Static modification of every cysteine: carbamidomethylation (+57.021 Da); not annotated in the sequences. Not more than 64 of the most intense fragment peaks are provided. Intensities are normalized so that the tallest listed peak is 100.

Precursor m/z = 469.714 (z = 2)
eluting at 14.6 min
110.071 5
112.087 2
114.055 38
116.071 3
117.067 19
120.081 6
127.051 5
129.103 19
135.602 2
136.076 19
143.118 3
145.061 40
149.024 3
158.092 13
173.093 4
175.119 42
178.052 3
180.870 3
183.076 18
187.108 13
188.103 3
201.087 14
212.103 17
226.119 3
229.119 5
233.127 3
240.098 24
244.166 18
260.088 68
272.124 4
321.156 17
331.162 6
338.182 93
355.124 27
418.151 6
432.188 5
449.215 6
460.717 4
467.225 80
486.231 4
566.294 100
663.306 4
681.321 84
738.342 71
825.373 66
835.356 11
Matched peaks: 175.119: y1, 338.182: y2, 467.225: y3, 566.294: y4, 681.321: y5, 738.342: y6, 825.373: y7, 114.055: b1, 201.087: b2, 158.092: y1-NH3, 321.156: y2-NH3, 449.215: y3-H2O, 663.306: y5-H2O, 183.076: b2-H2O, 240.098: b3-H2O, 355.124: b4-H2O, 173.093: a2, 117.067: SG-CO internal, 127.051: SG-H2O internal, 145.061: SG internal, 229.119: VE internal, 260.088: SGD internal, 272.124: GDV internal, 112.087: Imm-R-NH3, 136.076: Imm-Y
Top hit: (ac)-ASGDVEYR
Certainty: 0.99
Next best: none in contention
Modified residues: acetylation on the N-terminus
Calculated monoisotopic mass: 937.4141 Da
Order taken from the database: none

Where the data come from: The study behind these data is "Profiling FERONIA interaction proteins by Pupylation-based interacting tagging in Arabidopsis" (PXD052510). Sample source (organism): Arabidopsis thaliana. Sample details: strain: Col-0; extract: anti-FLAG immunoprecipitation of pupylated proteins. Proteins were cut into peptides with trypsin. Tandem mass spectra were obtained on Orbitrap Fusion Lumos by means of HCD fragmentation.